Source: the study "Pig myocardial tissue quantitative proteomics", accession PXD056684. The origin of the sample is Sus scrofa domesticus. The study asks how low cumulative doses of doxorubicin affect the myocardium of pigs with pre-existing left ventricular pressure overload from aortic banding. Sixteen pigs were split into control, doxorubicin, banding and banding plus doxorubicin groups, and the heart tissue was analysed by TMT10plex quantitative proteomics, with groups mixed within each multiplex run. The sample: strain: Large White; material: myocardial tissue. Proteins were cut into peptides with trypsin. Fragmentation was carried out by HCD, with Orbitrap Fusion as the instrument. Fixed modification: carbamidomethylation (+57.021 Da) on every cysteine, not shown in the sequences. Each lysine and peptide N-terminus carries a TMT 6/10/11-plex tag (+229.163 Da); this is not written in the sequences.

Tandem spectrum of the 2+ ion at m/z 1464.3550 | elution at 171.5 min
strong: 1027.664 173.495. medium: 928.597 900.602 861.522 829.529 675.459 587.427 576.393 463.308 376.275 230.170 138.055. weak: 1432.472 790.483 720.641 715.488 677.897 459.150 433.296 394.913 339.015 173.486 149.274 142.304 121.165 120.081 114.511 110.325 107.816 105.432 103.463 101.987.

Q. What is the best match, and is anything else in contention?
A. KQNVVPTVVAVGSDVDADVLSK [99%]

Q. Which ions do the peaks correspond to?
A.
m/z 230.170: tag ion
m/z 376.275: y(1)
m/z 463.308: y(2)
m/z 576.393: y(3)
m/z 587.427: b(1)
m/z 675.459: y(4)
m/z 715.488: b(2)
m/z 790.483: y(5)
m/z 829.529: b(3)
m/z 861.522: y(6)
m/z 900.602: a(4)
m/z 928.597: b(4)
m/z 1027.664: b(5)

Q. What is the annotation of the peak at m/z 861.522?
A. The signal at m/z 861.522 is annotated y(6): the last 6 residues (ADVLSK), charge 1+.